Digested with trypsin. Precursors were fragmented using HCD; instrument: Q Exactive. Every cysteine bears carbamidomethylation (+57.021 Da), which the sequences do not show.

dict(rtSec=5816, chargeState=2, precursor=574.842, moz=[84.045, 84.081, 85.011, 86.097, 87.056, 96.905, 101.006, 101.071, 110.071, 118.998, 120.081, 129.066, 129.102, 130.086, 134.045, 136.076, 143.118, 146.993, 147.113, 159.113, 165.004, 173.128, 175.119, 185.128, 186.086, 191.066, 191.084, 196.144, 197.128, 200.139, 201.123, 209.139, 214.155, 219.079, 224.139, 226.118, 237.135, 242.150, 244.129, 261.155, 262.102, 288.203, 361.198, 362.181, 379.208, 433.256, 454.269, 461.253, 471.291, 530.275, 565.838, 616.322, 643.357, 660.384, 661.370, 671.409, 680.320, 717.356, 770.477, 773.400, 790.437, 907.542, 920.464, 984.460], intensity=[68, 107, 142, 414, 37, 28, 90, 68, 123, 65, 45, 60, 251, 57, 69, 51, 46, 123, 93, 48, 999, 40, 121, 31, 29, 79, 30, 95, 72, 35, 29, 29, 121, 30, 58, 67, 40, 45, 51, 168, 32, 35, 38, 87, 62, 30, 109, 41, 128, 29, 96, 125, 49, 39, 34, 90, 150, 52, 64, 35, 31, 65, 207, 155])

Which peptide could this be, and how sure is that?
1. QIHVSLPINK - 0.99

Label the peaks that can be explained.
imm Q-17 = 84.05; imm K-17 = 84.08; imm L/I = 86.10; imm N = 87.06; a1 = 101.07; imm H = 110.07; y1-18 = 129.10; y1-17 = 130.09; y1 = 147.11; a2 = 214.16; b2-18 = 224.14; b2 = 242.15; y2-17 = 244.13; y2 = 261.16; b3-18 = 361.20; b3-17 = 362.18; b3 = 379.21; y8^2 = 454.27; b4-17 = 461.25; y4 = 471.29; prec-18^2 = 565.84; b6-18 = 660.38; b6-17 = 661.37; y6 = 671.41; y7 = 770.48; y8 = 907.54